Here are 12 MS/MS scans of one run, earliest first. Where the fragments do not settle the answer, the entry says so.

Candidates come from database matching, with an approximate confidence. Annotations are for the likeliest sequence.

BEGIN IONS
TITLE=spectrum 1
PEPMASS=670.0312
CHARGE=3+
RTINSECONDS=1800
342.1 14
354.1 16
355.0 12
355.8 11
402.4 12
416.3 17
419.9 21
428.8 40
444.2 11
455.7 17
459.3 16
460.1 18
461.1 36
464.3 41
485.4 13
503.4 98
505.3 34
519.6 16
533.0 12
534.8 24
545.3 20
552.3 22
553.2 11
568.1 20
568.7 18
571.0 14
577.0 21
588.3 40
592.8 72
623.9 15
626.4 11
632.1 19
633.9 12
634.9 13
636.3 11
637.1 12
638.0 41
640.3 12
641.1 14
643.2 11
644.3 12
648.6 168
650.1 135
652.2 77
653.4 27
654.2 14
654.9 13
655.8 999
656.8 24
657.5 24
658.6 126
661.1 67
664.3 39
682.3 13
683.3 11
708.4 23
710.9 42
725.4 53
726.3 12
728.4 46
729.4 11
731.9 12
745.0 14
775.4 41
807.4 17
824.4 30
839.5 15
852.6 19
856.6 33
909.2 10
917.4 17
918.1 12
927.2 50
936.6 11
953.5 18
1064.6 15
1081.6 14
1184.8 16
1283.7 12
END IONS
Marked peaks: b(3) +[TMT6plex]-TAT at 503.4 | b(5) +PQ at 728.4 | b(6) +Q at 856.6 | b(9)²⁺ +AQE at 592.8 | b(11)²⁺ +VH at 710.9 | b(12)²⁺ +E at 775.4 | b(5) 13C at 729.4
Likeliest peptide: [TMT6plex]-TATPQQAQEVHEK[Acetyl]LR picked at isotope +1
Confidence: 0.80
Close rivals: none found

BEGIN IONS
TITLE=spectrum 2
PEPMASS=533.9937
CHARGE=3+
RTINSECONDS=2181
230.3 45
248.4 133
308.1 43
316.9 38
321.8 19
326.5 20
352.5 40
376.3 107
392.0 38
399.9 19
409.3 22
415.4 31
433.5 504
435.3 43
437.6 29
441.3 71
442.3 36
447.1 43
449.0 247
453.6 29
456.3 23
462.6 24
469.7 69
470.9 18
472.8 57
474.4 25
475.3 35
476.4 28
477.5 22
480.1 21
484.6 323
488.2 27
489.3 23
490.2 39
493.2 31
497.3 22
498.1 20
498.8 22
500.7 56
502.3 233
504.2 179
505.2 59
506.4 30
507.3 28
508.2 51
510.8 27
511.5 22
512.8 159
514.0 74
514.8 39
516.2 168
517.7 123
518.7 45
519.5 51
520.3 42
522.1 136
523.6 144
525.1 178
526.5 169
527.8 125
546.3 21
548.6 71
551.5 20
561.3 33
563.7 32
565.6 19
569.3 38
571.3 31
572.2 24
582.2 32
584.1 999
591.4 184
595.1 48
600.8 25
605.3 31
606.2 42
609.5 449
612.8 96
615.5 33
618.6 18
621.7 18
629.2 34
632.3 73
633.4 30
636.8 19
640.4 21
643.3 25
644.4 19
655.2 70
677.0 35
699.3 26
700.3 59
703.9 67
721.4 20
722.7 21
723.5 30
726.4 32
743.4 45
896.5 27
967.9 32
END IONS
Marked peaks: y(1) +K[TMT6plex] at 376.3 | y(2) +G at 433.5 | y(3) +A at 504.2 | y(4) +Q at 632.3 | y(8)²⁺ at 522.1 | b(6) at 726.4 | b(7) +K[Acetyl] at 896.5 | b(7)²⁺ at 449.0 | b(8)²⁺ +A at 484.6 | b(10)²⁺ +QA at 584.1 | b(11)²⁺ +G at 612.8 | p-H2O³⁺ at 527.8 | y(3) 13C at 505.2 | y(4) 13C at 633.4
Likeliest peptide: [TMT6plex]-TGPAVAK[Acetyl]AQAGK[TMT6plex] picked at isotope +1
Confidence: 0.99
Close rivals: none found
Theoretical neutral mass: 1597.9557 Da | Matched intensity: 39% | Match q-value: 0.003 | Source protein: Treacle protein (TCOF1, Q13428)

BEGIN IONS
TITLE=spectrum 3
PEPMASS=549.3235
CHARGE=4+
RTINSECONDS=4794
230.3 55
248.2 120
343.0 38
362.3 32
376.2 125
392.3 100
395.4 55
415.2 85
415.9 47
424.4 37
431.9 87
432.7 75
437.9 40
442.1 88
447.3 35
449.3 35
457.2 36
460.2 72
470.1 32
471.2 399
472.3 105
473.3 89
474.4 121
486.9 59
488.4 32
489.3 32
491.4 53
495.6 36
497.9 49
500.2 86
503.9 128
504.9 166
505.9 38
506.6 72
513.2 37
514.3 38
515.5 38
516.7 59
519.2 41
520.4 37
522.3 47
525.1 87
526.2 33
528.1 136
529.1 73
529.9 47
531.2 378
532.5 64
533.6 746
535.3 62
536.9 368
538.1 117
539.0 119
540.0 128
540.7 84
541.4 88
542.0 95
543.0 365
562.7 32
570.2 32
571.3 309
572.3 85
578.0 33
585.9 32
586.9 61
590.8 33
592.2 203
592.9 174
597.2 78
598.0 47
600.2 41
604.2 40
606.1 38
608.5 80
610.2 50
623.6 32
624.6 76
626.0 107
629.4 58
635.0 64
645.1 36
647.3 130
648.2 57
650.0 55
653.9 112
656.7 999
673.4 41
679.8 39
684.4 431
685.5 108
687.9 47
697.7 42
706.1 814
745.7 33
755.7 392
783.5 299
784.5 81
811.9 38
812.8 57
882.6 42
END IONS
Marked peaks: y(7)²⁺ at 474.4 | y(8)²⁺ +H at 543.0 | y(9)²⁺ +V at 592.2 | y(10)²⁺ +Q at 656.7 | y(11)²⁺ +V at 706.1 | y(11)³⁺ at 471.2 | y(12)²⁺ +V at 755.7 | b(3) +[TMT6plex]-ELV at 571.3 | b(4) +L at 684.4 | b(5) +V at 783.5 | b(6) +V at 882.6 | b(3) 13C at 572.3 | b(4) 13C at 685.5 | b(5) 13C at 784.5
Likeliest peptide: [TMT6plex]-ELVLVVQVHNRPEYLR picked at isotope +1
Confidence: 0.98
Close rivals: none found
Theoretical neutral mass: 2192.2633 Da | Matched intensity: 40% | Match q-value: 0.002 | Source protein: Alpha-1,6-mannosyl-glycoprotein 2-beta-N-acetylglucosaminyltransferase (MGAT2, Q10469)

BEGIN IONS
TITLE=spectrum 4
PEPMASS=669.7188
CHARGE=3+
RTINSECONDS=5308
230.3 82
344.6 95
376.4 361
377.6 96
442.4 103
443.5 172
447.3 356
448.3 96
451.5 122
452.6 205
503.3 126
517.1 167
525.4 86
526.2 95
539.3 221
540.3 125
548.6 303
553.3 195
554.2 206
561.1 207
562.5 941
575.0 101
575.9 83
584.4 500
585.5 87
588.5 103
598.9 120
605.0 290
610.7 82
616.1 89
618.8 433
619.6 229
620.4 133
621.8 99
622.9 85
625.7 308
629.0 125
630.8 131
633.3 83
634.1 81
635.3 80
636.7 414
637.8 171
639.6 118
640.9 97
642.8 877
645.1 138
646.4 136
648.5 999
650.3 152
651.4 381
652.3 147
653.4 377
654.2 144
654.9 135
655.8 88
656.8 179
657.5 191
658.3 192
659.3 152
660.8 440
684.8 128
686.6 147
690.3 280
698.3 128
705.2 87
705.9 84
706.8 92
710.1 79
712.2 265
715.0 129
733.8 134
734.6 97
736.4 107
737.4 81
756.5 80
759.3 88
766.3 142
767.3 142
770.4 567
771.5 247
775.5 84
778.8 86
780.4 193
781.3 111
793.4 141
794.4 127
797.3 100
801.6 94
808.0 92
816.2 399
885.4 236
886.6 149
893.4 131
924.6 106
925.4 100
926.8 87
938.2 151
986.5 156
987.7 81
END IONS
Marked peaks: y(1) +K[TMT6plex] at 376.4 | y(2) +A at 447.3 | y(3) +H at 584.4 | y(4) +W at 770.4 | y(8)²⁺ at 625.7 | y(10)²⁺ +WL at 775.5 | b(4) at 756.5 | b(5) +E at 885.4 | b(6) +T at 986.5 | b(7)²⁺ +H at 562.5 | b(8)²⁺ +I at 618.8 | b(11)²⁺ +WHA at 816.2 | y(1) 13C at 377.6 | y(2) 13C at 448.3 | y(3) 13C at 585.5 | y(4) 13C at 771.5 | b(5) 13C at 886.6
Likeliest peptide: [TMT6plex]-NIWLETHIWHAK[TMT6plex] picked at isotope +1
Confidence: 0.99
Close rivals: none found
Theoretical neutral mass: 2005.1303 Da | Matched intensity: 27% | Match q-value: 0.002 | Source protein: Ribonucleases P/MRP protein subunit POP1 (POP1, Q99575)

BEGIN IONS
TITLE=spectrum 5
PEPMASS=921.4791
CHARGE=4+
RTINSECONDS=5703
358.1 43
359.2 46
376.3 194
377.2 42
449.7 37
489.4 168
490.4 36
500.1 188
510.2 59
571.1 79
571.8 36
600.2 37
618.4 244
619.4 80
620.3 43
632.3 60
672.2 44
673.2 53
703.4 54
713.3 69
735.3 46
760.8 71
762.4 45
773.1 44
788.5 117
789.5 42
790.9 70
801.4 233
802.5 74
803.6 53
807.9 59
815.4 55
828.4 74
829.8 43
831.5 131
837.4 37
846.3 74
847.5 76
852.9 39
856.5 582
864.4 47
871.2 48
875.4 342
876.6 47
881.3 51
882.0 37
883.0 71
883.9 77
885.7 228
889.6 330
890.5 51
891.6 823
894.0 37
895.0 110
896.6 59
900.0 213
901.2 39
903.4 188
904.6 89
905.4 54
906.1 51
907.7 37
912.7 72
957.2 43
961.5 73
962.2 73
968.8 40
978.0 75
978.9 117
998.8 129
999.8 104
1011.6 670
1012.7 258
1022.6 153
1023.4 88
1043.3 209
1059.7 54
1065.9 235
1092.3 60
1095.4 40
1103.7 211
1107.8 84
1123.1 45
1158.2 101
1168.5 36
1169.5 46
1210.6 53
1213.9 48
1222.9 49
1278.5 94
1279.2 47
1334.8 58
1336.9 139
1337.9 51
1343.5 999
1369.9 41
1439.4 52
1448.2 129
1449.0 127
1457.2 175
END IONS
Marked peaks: y(1) +K[TMT6plex] at 376.3 | y(2) +I at 489.4 | y(3) +E at 618.4 | y(4) +K[Acetyl] at 788.5 | y(6) +PI at 998.8 | y(6)²⁺ at 500.1 | y(10)²⁺ at 856.5 | y(18)³⁺ at 891.6 | b(1) +[TMT6plex]-E at 359.2 | b(5) at 801.4 | b(7) +PL at 1011.6 | b(18)²⁺ at 1278.5 | b(21)²⁺ +EPI at 1448.2 | b(22)³⁺ +K[Acetyl] at 1022.6 | y(1) 13C at 377.2 | y(2) 13C at 490.4 | y(3) 13C at 619.4 | y(4) 13C at 789.5 | b(5) 13C at 802.5 | y(6) 13C at 999.8 | b(7) 13C at 1012.7
Likeliest peptide: [TMT6plex]-EPSEEPLPMETEEEDPK[TMT6plex]EEPIK[Acetyl]EIK[TMT6plex] picked at isotope +1
Confidence: 0.99
Close rivals: none found
Theoretical neutral mass: 3680.8839 Da | Matched intensity: 38% | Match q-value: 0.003 | Source protein: Transcription elongation regulator 1 (TCERG1, O14776)

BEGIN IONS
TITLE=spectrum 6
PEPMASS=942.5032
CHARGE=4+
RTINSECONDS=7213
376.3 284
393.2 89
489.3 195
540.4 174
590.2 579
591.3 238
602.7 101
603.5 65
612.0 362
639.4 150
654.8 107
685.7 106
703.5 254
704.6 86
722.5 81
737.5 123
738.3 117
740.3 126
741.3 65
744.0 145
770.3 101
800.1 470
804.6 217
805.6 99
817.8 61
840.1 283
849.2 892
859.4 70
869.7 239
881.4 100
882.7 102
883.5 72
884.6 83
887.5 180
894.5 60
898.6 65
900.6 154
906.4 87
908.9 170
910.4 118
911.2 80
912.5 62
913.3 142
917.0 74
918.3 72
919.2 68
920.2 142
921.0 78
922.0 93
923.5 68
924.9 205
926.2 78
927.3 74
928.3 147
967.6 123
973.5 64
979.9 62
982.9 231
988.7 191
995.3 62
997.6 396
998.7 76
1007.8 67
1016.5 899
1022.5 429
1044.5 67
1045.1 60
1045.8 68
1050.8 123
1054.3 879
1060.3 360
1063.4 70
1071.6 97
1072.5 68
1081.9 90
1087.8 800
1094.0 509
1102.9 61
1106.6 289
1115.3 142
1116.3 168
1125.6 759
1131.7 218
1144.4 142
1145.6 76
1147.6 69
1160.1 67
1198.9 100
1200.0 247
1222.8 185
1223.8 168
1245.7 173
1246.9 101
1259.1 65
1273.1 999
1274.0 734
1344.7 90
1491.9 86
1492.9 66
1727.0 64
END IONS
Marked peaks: y(1) +K[TMT6plex] at 376.3 | y(2) +I at 489.3 | y(3) +T at 590.2 | y(4) +I at 703.5 | y(5) +T at 804.6 | y(6) +Y at 967.6 | y(8) +GT at 1125.6 | y(9) +P at 1222.8 | y(9)²⁺ at 612.0 | b(17)²⁺ at 1071.6 | b(18)²⁺ +S at 1115.3 | b(18)³⁺ at 744.0 | b(20)³⁺ +PA at 800.1 | b(21)²⁺ +F at 1273.1 | b(5)-H2O at 737.5 | y(3) 13C at 591.3 | y(4) 13C at 704.6 | y(5) 13C at 805.6 | y(9) 13C at 1223.8
Likeliest peptide: [TMT6plex]-AEVLIHNNADGTYHITYSPAFPGTYTITIK[TMT6plex] picked at isotope +1
Confidence: 0.80
Close rivals: [TMT6plex]-AEVLIHN[Deamidated]NADGTYHITYSPAFPGTYTITIK[TMT6plex] 0.10; [TMT6plex]-AEVLIHNN[Deamidated]ADGTYHITYSPAFPGTYTITIK[TMT6plex] 0.05
The 1 Da shift has two readings: isotope or deamidation.
Source protein: Filamin-C (FLNC, Q14315)

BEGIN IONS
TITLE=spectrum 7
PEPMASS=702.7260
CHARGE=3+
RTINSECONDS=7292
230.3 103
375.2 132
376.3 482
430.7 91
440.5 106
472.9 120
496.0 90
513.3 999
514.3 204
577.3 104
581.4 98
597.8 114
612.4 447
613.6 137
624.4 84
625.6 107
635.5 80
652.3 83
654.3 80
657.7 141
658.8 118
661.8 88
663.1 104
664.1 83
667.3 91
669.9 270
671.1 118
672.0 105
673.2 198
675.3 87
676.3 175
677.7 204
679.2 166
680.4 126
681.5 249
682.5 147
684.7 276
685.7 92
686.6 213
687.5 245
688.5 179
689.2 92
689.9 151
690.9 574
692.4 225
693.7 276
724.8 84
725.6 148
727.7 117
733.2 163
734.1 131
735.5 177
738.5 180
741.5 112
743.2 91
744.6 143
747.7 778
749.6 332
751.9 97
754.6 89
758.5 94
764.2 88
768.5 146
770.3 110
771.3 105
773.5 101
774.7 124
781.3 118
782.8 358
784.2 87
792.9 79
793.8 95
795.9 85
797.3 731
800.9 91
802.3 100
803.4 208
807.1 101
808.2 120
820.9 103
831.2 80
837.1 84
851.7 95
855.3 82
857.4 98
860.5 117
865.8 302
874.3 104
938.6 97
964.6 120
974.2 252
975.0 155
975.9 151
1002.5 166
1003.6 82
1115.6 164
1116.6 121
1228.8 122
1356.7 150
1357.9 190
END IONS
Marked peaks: y(1) +K[TMT6plex] at 376.3 | y(2) +H at 513.3 | y(3) +V at 612.4 | y(4) +H at 749.6 | y(6)²⁺ +LQ at 496.0 | b(6) at 1002.5 | b(7) +L at 1115.6 | b(8) +L at 1228.8 | b(9) +Q at 1356.7 | b(10)²⁺ +H at 747.7 | b(11)²⁺ +V at 797.3 | b(12)²⁺ +H at 865.8 | y(5)-NH3 at 860.5 | y(2) 13C at 514.3 | b(6) 13C at 1003.6 | b(7) 13C at 1116.6
Likeliest peptide: [TMT6plex]-FEEFYGLLQHVHK[TMT6plex] picked at isotope +1
Confidence: 0.98
Close rivals: none found
Theoretical neutral mass: 2104.1511 Da | Matched intensity: 31% | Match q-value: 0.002 | Source protein: Partitioning defective 6 homolog beta (PARD6B, Q9BYG5)

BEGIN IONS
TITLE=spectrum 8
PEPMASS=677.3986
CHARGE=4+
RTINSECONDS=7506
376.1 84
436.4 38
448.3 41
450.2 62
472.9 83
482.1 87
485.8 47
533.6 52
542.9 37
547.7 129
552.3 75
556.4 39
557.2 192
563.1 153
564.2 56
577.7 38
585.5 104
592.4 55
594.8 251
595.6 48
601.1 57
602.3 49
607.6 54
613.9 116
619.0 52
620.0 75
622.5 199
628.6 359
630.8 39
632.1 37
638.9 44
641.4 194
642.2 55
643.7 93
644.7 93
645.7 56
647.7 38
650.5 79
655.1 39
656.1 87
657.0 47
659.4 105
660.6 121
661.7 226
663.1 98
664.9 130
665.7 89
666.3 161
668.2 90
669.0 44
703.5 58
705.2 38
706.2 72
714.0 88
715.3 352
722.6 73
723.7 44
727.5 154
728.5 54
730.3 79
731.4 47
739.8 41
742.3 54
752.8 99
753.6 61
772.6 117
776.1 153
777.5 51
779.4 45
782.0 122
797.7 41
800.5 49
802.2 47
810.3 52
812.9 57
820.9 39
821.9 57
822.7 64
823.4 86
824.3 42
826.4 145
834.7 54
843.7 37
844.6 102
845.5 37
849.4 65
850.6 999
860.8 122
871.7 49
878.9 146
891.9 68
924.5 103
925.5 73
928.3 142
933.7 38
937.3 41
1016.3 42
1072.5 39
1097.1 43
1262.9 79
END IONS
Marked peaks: y(4) at 450.2 | y(5) +L at 563.1 | y(7) +FL at 823.4 | y(8) +T at 924.5 | y(16)³⁺ at 661.7 | b(11)³⁺ at 557.2 | b(13)³⁺ +LT at 628.6 | b(15)³⁺ +FL at 715.3 | b(17)³⁺ +LS at 782.0 | b(19)³⁺ +MG at 844.6 | y(6)-NH3 at 659.4 | y(5) 13C at 564.2 | y(7) 13C at 824.3 | y(8) 13C at 925.5
Likeliest peptide: [TMT6plex]-QRPLQAYK[TMT6plex]PGALTFLLSMGR picked at isotope +1
Confidence: 0.60
Close rivals: none found

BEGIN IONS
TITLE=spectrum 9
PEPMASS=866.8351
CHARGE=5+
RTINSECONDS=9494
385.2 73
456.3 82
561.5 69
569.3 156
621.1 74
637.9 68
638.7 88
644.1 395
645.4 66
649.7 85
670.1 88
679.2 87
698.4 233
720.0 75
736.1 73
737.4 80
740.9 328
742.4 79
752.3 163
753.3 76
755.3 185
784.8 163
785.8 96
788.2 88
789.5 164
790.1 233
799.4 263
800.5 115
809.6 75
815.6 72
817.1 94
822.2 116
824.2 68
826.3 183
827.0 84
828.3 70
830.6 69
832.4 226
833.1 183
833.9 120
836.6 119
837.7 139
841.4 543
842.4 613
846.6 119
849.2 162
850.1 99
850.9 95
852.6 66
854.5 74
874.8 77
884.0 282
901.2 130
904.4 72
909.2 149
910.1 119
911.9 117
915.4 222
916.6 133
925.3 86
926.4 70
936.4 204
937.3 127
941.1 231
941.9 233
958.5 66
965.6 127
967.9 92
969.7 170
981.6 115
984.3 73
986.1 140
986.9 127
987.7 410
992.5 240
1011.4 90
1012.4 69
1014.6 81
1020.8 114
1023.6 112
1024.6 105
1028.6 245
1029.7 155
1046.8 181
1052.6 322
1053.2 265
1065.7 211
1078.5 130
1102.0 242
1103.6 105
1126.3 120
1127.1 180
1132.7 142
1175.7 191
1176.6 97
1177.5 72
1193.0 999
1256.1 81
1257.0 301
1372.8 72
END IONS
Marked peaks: y(3) +PLR at 385.2 | y(4) +A at 456.3 | y(5) +L at 569.3 | y(6) +E at 698.4 | y(7) +T at 799.4 | y(8) +H at 936.4 | y(9) +S at 1023.6 | y(15)²⁺ at 841.4 | y(27)³⁺ at 1052.6 | b(9) at 1372.8 | b(13)²⁺ at 986.1 | b(14)²⁺ +G at 1014.6 | b(15)²⁺ +Q at 1078.5 | b(17)²⁺ +LD at 1193.0 | b(18)²⁺ +Q at 1257.0 | b(6)-H2O or b(23)³⁺ at 1011.4 | y(7) 13C at 800.5 | y(8) 13C at 937.3
Likeliest peptide: [TMT6plex]-N[Deamidated]YNMYIFPVHWQFGQLDQHPIDGYLSHTELAPLR
Confidence: 0.20
Close rivals: [TMT6plex]-NYNMYIFPVHWQ[Deamidated]FGQLDQHPIDGYLSHTELAPLR 0.20; [TMT6plex]-NYNMYIFPVHWQFGQLDQHPIDGYLSHTELAPLR picked at isotope +1 0.15; [TMT6plex]-NYNMYIFPVHWQFGQ[Deamidated]LDQHPIDGYLSHTELAPLR 0.15

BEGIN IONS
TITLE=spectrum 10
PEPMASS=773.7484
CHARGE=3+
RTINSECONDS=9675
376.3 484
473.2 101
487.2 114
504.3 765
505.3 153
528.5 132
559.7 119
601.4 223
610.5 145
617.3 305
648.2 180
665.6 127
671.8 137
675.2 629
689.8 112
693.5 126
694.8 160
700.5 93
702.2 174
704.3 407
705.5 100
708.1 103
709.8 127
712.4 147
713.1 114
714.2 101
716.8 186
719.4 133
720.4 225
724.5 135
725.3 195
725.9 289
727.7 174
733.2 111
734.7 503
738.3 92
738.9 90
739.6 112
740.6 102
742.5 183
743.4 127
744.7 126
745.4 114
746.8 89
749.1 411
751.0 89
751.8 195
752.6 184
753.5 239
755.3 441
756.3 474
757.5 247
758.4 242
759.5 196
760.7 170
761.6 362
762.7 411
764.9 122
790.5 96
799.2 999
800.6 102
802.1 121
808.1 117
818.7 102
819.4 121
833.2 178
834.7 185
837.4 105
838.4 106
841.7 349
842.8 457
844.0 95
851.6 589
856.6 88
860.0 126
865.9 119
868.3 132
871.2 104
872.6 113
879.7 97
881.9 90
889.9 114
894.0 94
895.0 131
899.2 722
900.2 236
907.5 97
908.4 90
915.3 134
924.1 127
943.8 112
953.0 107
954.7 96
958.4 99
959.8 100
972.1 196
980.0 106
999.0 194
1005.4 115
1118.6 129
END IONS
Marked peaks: y(1) +K[TMT6plex] at 376.3 | y(2) +Q at 504.3 | y(3) +L at 617.3 | y(4) +S at 704.3 | b(6) at 819.4 | b(7) +W at 1005.4 | b(8) +L at 1118.6 | b(9)²⁺ +T at 610.5 | b(11)²⁺ +FT at 734.7 | b(12)²⁺ +F at 808.1 | b(14)-H2O²⁺ at 899.2 | y(5) or b(13)²⁺ at 851.6 | y(2) 13C at 505.3 | y(4) 13C at 705.5
Likeliest peptide: [TMT6plex]-EASNMGWLTFTFSLQK[TMT6plex] picked at isotope +1
Confidence: 0.99
Close rivals: none found
Theoretical neutral mass: 2317.2182 Da | Matched intensity: 24% | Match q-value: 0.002 | Source protein: Protein flightless-1 homolog (FLII, Q13045)

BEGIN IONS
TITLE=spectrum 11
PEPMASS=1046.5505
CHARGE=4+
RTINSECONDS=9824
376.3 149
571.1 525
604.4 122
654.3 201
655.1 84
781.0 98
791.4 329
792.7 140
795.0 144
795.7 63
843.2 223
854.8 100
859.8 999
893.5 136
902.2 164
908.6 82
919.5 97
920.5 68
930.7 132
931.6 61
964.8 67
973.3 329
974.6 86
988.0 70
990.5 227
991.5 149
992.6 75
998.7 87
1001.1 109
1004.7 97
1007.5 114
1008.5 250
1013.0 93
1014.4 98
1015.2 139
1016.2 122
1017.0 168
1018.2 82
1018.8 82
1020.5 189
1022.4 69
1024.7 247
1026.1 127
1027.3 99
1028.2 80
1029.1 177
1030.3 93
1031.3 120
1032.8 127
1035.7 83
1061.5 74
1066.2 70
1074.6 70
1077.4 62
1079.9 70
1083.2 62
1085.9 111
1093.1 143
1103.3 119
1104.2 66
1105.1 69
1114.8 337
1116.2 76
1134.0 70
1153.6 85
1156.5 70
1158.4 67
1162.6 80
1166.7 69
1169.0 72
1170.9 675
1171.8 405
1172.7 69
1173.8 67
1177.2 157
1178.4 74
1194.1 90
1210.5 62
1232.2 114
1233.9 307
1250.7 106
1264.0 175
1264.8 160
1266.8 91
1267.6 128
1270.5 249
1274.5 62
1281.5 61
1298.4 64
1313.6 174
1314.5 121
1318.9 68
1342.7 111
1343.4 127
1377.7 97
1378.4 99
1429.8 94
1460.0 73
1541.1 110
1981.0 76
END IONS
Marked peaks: y(1) +K[TMT6plex] at 376.3 | y(3) +YD at 654.3 | y(4) +H at 791.4 | y(5) +Q at 919.5 | y(6) +A at 990.5 | y(8) +YL at 1266.8 | y(9) +Y at 1429.8 | y(15)²⁺ at 1085.9 | y(26)³⁺ at 1194.1 | b(3) +[TMT6plex]-LFN at 604.4 | b(10)²⁺ at 795.7 | b(11)²⁺ +E at 859.8 | b(14)²⁺ +PPT at 1007.5 | b(16)²⁺ +TL at 1114.8 | b(17)²⁺ +L at 1170.9 | b(19)²⁺ +WV at 1313.6 | b(20)²⁺ +Q at 1377.7 | y(14)-H2O²⁺ at 1026.1 | b(14)-H2O²⁺ at 998.7 | b(12)²⁺ or y(20)³⁺ at 908.6 | y(21)²⁺ or b(22)²⁺ at 1541.1 | y(3) 13C at 655.1 | y(5) 13C at 920.5 | y(6) 13C at 991.5
Likeliest peptide: [TMT6plex]-LFNPN[Deamidated]DDGK[TMT6plex]EEPPTTLLWVQYYLAQHYDK[TMT6plex]
Confidence: 0.50
Close rivals: [TMT6plex]-LFNPNDDGK[TMT6plex]EEPPTTLLWVQYYLAQHYDK[TMT6plex] picked at isotope +1 0.05; [TMT6plex]-LFN[Deamidated]PNDDGK[TMT6plex]EEPPTTLLWVQYYLAQHYDK[TMT6plex] 0.05

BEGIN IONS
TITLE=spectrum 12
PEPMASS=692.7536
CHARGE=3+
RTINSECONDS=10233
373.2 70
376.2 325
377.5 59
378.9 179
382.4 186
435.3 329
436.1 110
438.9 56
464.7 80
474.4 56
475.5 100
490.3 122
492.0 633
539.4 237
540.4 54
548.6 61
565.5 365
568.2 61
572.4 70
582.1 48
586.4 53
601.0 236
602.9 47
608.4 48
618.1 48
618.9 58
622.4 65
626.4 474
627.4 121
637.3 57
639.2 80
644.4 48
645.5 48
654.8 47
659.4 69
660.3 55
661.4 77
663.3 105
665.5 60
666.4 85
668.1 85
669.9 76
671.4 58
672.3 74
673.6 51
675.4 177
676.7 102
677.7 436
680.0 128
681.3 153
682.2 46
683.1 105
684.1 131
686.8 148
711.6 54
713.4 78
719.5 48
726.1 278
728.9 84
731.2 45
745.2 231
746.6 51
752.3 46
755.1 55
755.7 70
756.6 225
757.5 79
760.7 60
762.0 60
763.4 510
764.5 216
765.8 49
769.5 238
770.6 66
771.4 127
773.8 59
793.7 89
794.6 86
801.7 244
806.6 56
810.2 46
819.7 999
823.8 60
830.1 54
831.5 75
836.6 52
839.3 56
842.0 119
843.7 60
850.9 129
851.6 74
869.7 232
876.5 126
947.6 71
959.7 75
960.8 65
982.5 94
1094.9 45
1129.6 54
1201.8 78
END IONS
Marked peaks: y(1) +K[TMT6plex] at 376.2 | y(2) +Y at 539.4 | y(3) +S at 626.4 | y(4) +H at 763.4 | y(4)²⁺ at 382.4 | y(5) +I at 876.5 | y(6) +A at 947.6 | b(4) at 572.4 | b(6) +LA at 756.6 | b(7) +L at 869.7 | b(7)²⁺ at 435.3 | b(8) +L at 982.5 | b(8)²⁺ at 492.0 | b(9) +F at 1129.6 | b(9)²⁺ at 565.5 | b(10)²⁺ +A at 601.0 | b(12)²⁺ +IH at 726.1 | b(13)²⁺ +S at 769.5 | b(14)²⁺ +Y at 850.9 | y(3)-H2O at 608.4 | b(14)-H2O²⁺ at 842.0 | y(2) 13C at 540.4 | y(3) 13C at 627.4 | b(6) 13C at 757.5 | y(4) 13C at 764.5
Likeliest peptide: [TMT6plex]-TVAALALLFAIHSYK[TMT6plex]
Confidence: 0.90
Close rivals: none found
Theoretical neutral mass: 2075.2549 Da | Mass error: -7.7 ppm | Matched intensity: 43% | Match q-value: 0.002 | Source protein: Structural maintenance of chromosomes protein 1A (SMC1A, Q14683)

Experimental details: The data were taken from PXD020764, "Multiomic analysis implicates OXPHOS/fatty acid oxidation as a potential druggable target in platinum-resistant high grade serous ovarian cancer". Taxonomy: Homo sapiens. Paired high grade serous ovarian cancer cell lines taken from three patients before and after acquiring platinum resistance were treated with carboplatin (8 and 24 hours) or vehicle, in biological triplicate, and profiled by multiomics to find pathways linked to resistance. These runs are the acetylome of the cell lines, multiplexed as six TMT-10plex groups, each with a pooled bridge channel. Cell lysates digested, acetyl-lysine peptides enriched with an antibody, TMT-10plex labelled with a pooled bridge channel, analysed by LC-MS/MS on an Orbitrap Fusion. Sample details: material: cells; health: high grade serous ovarian cancer; extract: acetyl-lysine peptide enrichment (acetylome); multiplexed conditions: cell line pairs (platinum-sensitive and resistant), carboplatin 8 h, 24 h or vehicle, plus bridge channel. The digestion used trypsin. Instrument and fragmentation method: Orbitrap Fusion, CID. Fragments were measured at unit resolution, so match them within 0.5 m/z.